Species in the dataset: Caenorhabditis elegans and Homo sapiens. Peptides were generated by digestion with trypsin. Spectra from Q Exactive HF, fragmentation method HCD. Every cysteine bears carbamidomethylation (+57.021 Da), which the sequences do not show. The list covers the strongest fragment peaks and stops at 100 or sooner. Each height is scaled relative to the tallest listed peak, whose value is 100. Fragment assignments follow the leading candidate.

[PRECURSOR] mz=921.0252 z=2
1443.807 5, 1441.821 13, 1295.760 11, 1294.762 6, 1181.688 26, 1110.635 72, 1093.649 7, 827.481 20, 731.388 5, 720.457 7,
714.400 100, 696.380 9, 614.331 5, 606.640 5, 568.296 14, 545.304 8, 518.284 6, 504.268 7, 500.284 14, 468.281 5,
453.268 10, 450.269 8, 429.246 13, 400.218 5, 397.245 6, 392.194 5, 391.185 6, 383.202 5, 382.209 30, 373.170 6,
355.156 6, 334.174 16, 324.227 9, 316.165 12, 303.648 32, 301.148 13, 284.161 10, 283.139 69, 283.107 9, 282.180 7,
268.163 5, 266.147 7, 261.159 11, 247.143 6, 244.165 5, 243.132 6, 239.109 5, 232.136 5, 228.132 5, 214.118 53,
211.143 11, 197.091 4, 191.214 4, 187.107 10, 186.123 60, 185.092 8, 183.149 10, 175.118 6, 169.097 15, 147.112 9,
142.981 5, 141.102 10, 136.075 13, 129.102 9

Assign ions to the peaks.
| m/z | ion |
|---|---|
| 147.112 | y1 |
| 391.185 | y3 |
| 504.268 | y4 |
| 714.400 | y6 |
| 827.481 | y7 |
| 1110.635 | y10 |
| 1181.688 | y11 |
| 1294.762 | y12 |
| 1441.821 | y13 |
| 214.118 | b2 |
| 301.148 | b3 |
| 400.218 | b4 |
| 129.102 | y1-H2O |
| 373.170 | y3-H2O |
| 696.380 | y6-H2O |
| 197.091 | b2-NH3 |
| 283.139 | b3-H2O |
| 382.209 | b4-H2O |
| 186.123 | a2 |
| 141.102 | AP-CO internal |
| 169.097 | AP internal |
| 183.149 | LP-CO internal |
| 185.092 | PS internal |
| 187.107 | VS internal |
| 211.143 | LP internal |
| 243.132 | LE internal |
| 247.143 | VF internal |
| 261.159 | FL internal |
| 266.147 | PSV-H2O internal |
| 282.180 | LAP internal |
| 284.161 | PSV internal |
| 316.165 | SVF-H2O internal |
| 324.227 | LPL internal |
| 334.174 | SVF internal |
| 397.245 | PSVL internal |
| 429.246 | FLAP internal |
| 453.268 | PLLE internal |
| 568.296 | PLLED internal |

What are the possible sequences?
NVSVFLAPSVLPLLEDK
Assignment confidence: 99%
Runners-up: none

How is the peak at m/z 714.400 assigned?
Ion y6 is the peak at m/z 714.400: the last 6 residues (PLLEDK), charge 1+.